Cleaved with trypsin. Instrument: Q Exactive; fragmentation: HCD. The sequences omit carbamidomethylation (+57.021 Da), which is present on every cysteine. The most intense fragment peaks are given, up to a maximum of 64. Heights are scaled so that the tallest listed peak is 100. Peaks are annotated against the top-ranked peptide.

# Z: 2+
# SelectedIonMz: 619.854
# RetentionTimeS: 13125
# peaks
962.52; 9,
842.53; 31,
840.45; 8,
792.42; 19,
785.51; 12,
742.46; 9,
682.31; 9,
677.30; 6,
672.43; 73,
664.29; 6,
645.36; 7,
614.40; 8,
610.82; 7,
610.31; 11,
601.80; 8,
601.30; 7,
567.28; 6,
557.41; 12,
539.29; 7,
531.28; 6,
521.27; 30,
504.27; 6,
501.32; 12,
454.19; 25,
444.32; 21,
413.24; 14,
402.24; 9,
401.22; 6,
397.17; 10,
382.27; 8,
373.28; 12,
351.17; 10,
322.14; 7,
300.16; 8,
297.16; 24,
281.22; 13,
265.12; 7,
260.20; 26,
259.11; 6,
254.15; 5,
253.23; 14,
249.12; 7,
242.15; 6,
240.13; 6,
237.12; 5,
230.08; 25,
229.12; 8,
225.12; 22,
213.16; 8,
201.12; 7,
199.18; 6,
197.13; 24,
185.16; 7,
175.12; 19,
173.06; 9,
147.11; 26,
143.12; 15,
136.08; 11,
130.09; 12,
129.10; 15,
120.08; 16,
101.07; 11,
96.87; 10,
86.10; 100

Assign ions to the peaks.
imm. L/I at 86.10; imm. Q at 101.07; y1-H2O at 129.10; y1-NH3 at 130.09; y1 at 147.11; int GD at 173.06; a2 at 197.13; int ID-CO at 201.12; b2 at 225.12; int ID at 229.12; int GDG at 230.08; a3 at 254.15; y2 at 260.20; b3-NH3 at 265.12; int DIA at 300.16; y3 at 373.28; b4 at 397.17; int IDIA at 413.24; y4 at 444.32; b5 at 454.19; a6 at 539.29; y5 at 557.41; b6 at 567.28; b7-H2O at 664.29; y6 at 672.43; b7 at 682.31; y7 at 785.51; y8 at 842.53

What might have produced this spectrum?
[-17.0265]-QLGDGIDIALLK [99%]

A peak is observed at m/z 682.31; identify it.
At m/z 682.31: b7, corresponding to the first 7 residues (QLGDGID), charge 1+.

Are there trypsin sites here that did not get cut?
Missed cleavages: none.

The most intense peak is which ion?
m/z 86.10: imm. L/I, the immonium ion of leucine or isoleucine.

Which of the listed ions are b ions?
b2, b4, b5, b6 and b7.